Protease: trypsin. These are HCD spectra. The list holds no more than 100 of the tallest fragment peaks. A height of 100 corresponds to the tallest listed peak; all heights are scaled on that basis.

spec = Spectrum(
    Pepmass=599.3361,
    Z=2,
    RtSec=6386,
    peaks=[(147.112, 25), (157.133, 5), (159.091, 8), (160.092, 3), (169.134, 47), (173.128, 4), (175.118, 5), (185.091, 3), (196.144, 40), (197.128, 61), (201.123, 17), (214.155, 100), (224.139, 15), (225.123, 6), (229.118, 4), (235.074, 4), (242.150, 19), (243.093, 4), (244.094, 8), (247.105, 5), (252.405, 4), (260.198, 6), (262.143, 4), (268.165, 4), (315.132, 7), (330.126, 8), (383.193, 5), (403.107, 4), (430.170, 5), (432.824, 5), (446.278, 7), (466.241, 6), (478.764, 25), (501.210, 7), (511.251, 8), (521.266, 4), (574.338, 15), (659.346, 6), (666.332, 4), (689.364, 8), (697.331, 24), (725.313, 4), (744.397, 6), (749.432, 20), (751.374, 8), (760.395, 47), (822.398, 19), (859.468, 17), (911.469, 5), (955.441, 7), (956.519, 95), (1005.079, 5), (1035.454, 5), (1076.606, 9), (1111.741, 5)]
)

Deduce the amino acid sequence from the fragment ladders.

A neutral mass of 1196.658 Da follows from the precursor at m/z 599.3361 with charge 2+.

y series, reading in from the C-terminus, initial value water plus a proton (19.018):
y1 147.112: +128.094 = K
y2 260.198: +113.086 = L/I
y3 446.278: +186.080 = W
y4 574.338: +128.060 = Q
y5 689.364: +115.026 = D
y6 760.395: +71.031 = A
y7 859.468: +99.073 = V
y8 956.519: +97.051 = P
From the last y ion to the whole peptide (MH+): 241.15 = maybe L/I + Q; order not shown

These singly charged ions give only part of the sequence: <241.15>PVADQWLK. L = Leu or Ile.

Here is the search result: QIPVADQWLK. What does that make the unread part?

Gap 241.15 -> QI (241.143)
Its calculated mass is 1196.655 Da, and the precursor gives 1196.658.

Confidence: firm
Fragment matches: y1 (147.112); y2 (260.198); y3 (446.278); y4 (574.338); y5 (689.364); y6 (760.395); y7 (859.468); y8 (956.519); y8^2+ (478.764); b2 (242.150); b2-H2O (224.139); b2-NH3 (225.123); a2 (214.155); internal PV-CO (169.134); internal PV (197.128); internal DQ (244.094); internal PVA (268.165); internal ADQ (315.132); internal PVAD (383.193); internal DQW (430.170); internal ADQW (501.210); internal PVADQ (511.251); internal PVADQW (697.331); immonium W (159.091)